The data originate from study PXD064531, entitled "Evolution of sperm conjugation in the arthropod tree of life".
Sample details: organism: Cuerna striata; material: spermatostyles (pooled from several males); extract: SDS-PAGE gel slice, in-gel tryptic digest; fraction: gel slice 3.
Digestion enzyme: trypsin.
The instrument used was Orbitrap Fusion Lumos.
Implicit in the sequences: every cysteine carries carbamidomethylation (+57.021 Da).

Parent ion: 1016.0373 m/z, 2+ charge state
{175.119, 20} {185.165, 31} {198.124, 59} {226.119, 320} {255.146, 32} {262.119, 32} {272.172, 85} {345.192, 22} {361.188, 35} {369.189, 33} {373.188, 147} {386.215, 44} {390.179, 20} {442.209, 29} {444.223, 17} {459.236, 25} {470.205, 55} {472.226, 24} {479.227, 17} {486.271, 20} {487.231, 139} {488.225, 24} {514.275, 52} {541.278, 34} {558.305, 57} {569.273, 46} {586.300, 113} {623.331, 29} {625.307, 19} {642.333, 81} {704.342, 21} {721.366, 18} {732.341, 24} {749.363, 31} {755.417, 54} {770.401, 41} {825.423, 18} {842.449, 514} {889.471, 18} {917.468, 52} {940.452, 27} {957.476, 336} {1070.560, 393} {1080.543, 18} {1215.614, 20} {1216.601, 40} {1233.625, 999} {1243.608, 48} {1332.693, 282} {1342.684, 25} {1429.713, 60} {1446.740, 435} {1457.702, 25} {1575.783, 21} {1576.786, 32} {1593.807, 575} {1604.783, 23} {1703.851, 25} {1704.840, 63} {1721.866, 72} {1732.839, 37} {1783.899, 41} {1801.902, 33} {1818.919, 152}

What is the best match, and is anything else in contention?
1. VLPQFNVYLDSLQQNPR (0.99)

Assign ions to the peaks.
| m/z | ion |
|---|---|
| 1233.625 | y10 |
| 1593.807 | y13 |
| 842.449 | y7 |
| 1446.740 | y12 |
| 1070.560 | y9 |
| 957.476 | y8 |
| 226.119 | internal-PQ |
| 1332.693 | y11 |
| 1818.919 | y15 |
| 373.188 | internal-PQF |
| 487.231 | internal-PQFN |
| 586.300 | internal-PQFNV |
| 272.172 | y2 |
| 642.333 | y5 |
| 1721.866 | y14 |
| 1704.840 | y14-17 |
| 1429.713 | y12-17 |
| 198.124 | internal-PQ-28 |
| 755.417 | y6 |
| 514.275 | y4 |
| 386.215 | y3 |
| 1216.601 | y10-17 |
| 361.188 | internal-FNV |
| 1801.902 | y15-17 |
| 369.189 | y3-17 |
| 1576.786 | y13-17 |
| 255.146 | y2-17 |
| 262.119 | internal-FN |
| 185.165 | a2 |
| 749.363 | internal-PQFNVY |
| 940.452 | y8-17 |
| 1703.851 | y14-18 |
| 1575.783 | y13-18 |
| 1215.614 | y10-18 |
| 175.119 | y1 |
| 390.179 | internal-QFN |
| 486.271 | internal-LPQF |
| 625.307 | y5-17 |
| 825.423 | y7-17 |

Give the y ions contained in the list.
y1, y2, y3, y4, y5, y6, y7, y8, y9, y10, y11, y12, y13, y14 and y15.

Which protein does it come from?
Uncharacterized protein (g.17160, A0A1B6FQJ2, Cuerna arida), residues 80 to 96 (not unique: other genes encoding it, 1).

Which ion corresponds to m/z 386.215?
m/z 386.215 is labelled y3, which refers to the last 3 residues (NPR), charge 1+.